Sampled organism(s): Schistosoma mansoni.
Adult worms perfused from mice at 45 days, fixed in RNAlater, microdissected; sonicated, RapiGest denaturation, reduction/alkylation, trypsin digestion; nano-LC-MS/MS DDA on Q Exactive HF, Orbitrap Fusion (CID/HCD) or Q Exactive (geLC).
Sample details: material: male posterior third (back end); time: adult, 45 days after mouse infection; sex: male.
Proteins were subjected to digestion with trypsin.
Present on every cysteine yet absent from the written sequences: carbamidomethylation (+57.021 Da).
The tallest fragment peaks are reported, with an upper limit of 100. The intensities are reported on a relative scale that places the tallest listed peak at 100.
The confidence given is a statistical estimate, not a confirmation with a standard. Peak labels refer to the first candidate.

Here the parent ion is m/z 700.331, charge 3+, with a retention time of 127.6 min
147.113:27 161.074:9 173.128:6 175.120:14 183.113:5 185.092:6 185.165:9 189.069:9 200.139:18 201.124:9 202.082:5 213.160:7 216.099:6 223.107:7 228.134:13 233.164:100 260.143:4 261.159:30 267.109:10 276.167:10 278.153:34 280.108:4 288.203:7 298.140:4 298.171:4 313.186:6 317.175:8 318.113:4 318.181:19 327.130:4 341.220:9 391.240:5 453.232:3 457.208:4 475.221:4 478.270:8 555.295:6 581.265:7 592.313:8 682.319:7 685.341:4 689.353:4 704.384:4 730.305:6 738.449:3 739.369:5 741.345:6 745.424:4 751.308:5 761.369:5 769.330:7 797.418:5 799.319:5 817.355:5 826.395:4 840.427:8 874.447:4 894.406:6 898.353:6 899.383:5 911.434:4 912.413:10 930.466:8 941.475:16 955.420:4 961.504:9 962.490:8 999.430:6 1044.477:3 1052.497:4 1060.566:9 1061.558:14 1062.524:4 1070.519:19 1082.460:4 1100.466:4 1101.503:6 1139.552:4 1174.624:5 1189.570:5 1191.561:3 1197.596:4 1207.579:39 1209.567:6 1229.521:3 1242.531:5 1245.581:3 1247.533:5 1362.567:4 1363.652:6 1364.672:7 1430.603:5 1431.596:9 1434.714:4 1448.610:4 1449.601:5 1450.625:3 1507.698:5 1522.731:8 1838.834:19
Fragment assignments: 147.113 y1 +K | 278.153 y2 +M | 391.240 y3 +I | 478.270 y4 +S | 592.313 y5 +N | 739.369 y6 +F | 840.427 y7 +T | 941.475 y8 +T | 1070.519 y9 +E | 1207.579 y10 +H | 1363.652 y12 +GV | 1434.714 y13 +A | 761.369 y14 2+ +S | 1838.834 y17 +GME | 261.159 b2 +FL | 318.181 b3 +G | 1507.698 b14 | 911.434 b17 2+ +NSI | 260.143 y2-H2O | 1052.497 y9-H2O | 1189.570 y10-H2O | 233.164 a2 | 161.074 int(GM-CO) | 173.128 int(SI-CO) | 183.113 int(SI-H2O) | 189.069 int(GM) | 201.124 int(SI) | 202.082 int(NS) | 216.099 int(SAG) | 228.134 int(AGV) | 267.109 int(HE) | 318.113 int(GME)
Proposed sequence: FLGMESAGVHETTFNSIMK, 0.99
Cleavages seen: 15 of 18 | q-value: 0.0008 | Termini: one end was not made by the enzyme